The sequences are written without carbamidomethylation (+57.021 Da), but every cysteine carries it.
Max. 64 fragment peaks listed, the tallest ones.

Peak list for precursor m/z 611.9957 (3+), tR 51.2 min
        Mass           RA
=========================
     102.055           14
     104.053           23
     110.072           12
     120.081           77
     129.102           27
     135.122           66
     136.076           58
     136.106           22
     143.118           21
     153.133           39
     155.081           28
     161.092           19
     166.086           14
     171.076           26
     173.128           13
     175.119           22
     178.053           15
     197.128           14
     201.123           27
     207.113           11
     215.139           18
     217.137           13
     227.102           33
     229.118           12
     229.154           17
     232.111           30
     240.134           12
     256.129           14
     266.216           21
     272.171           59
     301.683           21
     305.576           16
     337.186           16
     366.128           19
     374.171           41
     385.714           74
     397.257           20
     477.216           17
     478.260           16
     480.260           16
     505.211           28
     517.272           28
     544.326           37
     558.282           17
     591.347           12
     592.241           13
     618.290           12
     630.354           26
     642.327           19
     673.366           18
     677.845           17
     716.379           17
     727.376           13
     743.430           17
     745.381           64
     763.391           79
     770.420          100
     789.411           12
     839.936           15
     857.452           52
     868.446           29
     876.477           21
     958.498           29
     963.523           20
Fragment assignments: y1 = 153.133, y2 = 266.216, y3 = 397.257, y4 = 544.326, y5 = 673.366, y5++ = 337.186, y6 = 770.420, y6++ = 385.714, y7 = 857.452, y8 = 958.498, b7 = 763.391, b8 = 876.477, y1-H2O = 135.122, y1-NH3 = 136.106, b5-H2O = 517.272, b6-H2O = 630.354, b7-H2O = 745.381, b9-H2O++ = 480.260, a1 = 102.055, int(IT-H2O) = 197.128, int(DI-CO) = 201.123, int(IT) = 215.139, int(PE) = 227.102, int(DI) = 229.118, int(PEF) = 374.171, int(K(+6.02)DID) = 478.260, int(PEFM) = 505.211, int(PEFMI) = 618.290, imm(M) = 104.053, imm(F) = 120.081
Best match: EGVK(+6.02)DIDITSPEFMIK(+6.02) (confidence 99%)
Mass error: +1.1 ppm | Matched intensity: 60% | Bonds covered: 9 of 15 | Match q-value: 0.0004 | Protein: AHNAK nucleoprotein (Ahnak, E9Q616)

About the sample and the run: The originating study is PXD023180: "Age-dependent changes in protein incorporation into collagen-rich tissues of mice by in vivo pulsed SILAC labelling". Taxonomy: Mus musculus. Sample details: treatment: pulsed SILAC heavy lysine diet. The digesting enzyme was trypsin. Fragmentation technique: HCD.